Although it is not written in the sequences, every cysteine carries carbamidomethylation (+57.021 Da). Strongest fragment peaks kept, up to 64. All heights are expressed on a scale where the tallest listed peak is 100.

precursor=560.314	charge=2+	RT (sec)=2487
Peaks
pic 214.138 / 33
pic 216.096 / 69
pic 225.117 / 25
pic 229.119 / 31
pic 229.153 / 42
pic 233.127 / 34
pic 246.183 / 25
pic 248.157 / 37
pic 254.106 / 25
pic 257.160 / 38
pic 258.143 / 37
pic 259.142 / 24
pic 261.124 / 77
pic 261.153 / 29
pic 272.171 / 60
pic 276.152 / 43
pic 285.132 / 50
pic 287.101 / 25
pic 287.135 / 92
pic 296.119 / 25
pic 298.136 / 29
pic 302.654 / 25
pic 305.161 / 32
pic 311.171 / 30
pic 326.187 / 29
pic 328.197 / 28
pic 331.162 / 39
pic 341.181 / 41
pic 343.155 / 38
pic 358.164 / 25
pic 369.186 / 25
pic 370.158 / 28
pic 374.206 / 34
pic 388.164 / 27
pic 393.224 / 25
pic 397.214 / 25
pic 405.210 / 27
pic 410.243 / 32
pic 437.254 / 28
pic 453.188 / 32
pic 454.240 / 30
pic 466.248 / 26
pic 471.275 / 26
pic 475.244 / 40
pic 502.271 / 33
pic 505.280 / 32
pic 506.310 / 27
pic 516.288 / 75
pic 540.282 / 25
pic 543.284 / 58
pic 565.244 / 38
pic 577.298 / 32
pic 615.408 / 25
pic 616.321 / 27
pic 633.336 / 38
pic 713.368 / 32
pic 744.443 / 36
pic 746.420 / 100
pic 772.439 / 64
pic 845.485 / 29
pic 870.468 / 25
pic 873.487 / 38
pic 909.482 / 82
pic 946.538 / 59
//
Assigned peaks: y2 +VK (246.183); y4 +CV (505.280); y5 +Q (633.336); y6 +L (746.420); y7 +Y (909.482); b3 +LPY (374.206); y2-NH3 (229.153)
Match: LPYLQCVVK
Confidence: 99%
PTMs: only the fixed ones
Elemental formula: C52H86N12O13S
Calculated monoisotopic mass: 1118.6158 Da
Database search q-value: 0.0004
Residues the ladder does not order: L1-P2, C6-V7, V8-K9

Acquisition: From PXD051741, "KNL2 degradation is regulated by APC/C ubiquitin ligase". The specimen is from Arabidopsis thaliana. The sample: extract: IgG bead affinity purification, in-gel tryptic digest. The peptides come from proteins digested with trypsin. Recorded on maXis.